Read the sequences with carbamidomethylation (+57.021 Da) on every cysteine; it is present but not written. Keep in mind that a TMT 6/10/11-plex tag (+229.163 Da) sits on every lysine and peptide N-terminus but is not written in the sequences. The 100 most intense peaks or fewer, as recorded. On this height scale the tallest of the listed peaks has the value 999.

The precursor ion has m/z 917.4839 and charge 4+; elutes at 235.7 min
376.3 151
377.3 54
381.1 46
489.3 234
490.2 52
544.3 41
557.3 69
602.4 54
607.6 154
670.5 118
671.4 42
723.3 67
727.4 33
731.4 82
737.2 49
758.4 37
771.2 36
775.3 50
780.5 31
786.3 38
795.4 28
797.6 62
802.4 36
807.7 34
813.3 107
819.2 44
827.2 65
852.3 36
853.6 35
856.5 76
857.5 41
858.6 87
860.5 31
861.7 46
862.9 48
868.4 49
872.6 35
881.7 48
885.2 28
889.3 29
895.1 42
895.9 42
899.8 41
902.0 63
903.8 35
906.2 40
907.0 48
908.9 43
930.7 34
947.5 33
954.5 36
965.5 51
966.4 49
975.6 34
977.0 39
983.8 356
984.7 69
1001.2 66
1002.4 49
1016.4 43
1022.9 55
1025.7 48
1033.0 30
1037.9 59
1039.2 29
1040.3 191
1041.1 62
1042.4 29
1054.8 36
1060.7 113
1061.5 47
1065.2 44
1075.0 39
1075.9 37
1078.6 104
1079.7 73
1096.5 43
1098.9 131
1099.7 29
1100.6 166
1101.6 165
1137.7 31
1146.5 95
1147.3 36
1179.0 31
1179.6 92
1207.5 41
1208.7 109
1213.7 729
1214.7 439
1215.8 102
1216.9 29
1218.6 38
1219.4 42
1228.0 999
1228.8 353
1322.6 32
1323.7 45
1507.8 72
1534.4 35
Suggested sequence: LTIIGEEDLPPGEVDQELIEDGQSEEILK
Confidence: confident
Formula: C155[13C]8H266N34[15N]2O58
Calculated monoisotopic mass: 3665.9181 Da
Error: -3.2 ppm
Backbone bonds with an ion: 12 of 28
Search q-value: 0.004
Protein match: 3'(2'),5'-bisphosphate nucleotidase 1 (Bpnt1, Q9Z1N4)
Protein positions: 69-97
Protein's organism: Rattus norvegicus
Neutral mass: 3665.906 Da
Residues whose order the peaks leave open: L1-I3, G5-E6, E7-D8, P10-I19, E20-Q23
Assigned peaks: 376.3 y1 | 489.3 y2 | 602.4 y3 | 731.4 y4 | 860.5 y5 | 947.5 y6 | 1228.0 y20 2+ | 557.3 b3 | 670.5 b4 | 856.5 b6 | 1100.6 b8 | 1213.7 b9 | 607.6 b9 2+ | 1146.5 b19 2+ | 377.3 y1 13C | 490.2 y2 13C | 671.4 b4 13C | 857.5 b6 13C | 1214.7 b9 13C

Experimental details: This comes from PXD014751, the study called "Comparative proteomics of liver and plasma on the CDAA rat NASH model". Source organism: Rattus norvegicus. Sample conditions: strain: Han Wistar (RjHan:WI); time: 12 weeks on diet; diet: CDAA and CSAA animals mixed in one TMT plex. The digesting enzyme was trypsin. Mass spectrometer: Orbitrap Fusion Lumos. Fragmentation method: CID. The fragment scans are low resolution (about ±0.5 m/z).